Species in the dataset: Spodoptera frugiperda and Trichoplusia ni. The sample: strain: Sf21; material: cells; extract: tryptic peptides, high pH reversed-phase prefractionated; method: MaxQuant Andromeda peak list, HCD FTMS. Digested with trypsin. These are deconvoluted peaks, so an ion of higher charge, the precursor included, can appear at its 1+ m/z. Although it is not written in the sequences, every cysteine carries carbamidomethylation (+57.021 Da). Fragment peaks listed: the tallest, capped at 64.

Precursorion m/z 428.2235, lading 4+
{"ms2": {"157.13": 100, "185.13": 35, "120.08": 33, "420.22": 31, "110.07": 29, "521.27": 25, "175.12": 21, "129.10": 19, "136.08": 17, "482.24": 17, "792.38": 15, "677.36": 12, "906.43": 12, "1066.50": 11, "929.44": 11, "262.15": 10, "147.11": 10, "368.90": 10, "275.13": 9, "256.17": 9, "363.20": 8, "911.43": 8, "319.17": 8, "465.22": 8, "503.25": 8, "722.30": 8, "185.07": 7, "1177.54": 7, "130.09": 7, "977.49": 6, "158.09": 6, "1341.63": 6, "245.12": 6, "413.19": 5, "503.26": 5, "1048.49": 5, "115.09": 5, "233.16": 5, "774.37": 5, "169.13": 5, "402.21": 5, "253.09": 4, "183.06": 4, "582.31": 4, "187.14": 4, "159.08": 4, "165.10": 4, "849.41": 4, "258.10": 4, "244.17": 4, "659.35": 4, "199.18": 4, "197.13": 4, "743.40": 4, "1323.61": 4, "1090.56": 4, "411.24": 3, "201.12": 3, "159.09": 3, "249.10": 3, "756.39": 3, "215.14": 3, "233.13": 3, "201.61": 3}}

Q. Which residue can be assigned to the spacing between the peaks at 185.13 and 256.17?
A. The interval measures 71.04 and matches alanine (A), residue mass 71.04.

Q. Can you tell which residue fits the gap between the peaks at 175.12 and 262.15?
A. The spacing comes out at 87.03. That corresponds to serine (S), residue mass 87.03.

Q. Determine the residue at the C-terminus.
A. The residue is arginine (R).

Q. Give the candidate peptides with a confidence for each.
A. ALALFQHHDGVTGTSR
Probability: 0.99

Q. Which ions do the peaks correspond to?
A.
- imm. H, 110.07
- imm. F, 120.08
- a2, 157.13
- y1-17, 158.09
- int(TG), 159.08
- y1, 175.12
- b2, 185.13
- int(VT), 201.12
- y4-18(2+), 201.61
- y2-17, 245.12
- int(HD), 253.09
- b3, 256.17
- y2, 262.15
- int(HH), 275.13
- y3, 363.20
- y4-18, 402.21
- int(FQH), 413.19
- y4, 420.22
- y9(2+), 465.22
- y5-18, 503.26
- y5, 521.27
- y7-18, 659.35
- y7, 677.36
- y8-18, 774.37
- y8, 792.38
- y9-18, 911.43
- y9, 929.44
- y10-18, 1048.49
- y10, 1066.50
- y11-17, 1177.54
- y12-18, 1323.61
- y12, 1341.63

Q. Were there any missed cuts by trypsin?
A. None present.

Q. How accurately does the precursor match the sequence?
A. Calculated m/z: 428.2234; error: +0.2 ppm.

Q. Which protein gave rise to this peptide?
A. Alpha-mannosidase (LOC118275542, A0A9R0DQQ8, Spodoptera frugiperda), residues 568 to 583; it is shared, with other genes numbering 2.

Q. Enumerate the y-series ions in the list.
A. y1, y2, y3, y4, y5, y7, y8, y9, y10 and y12.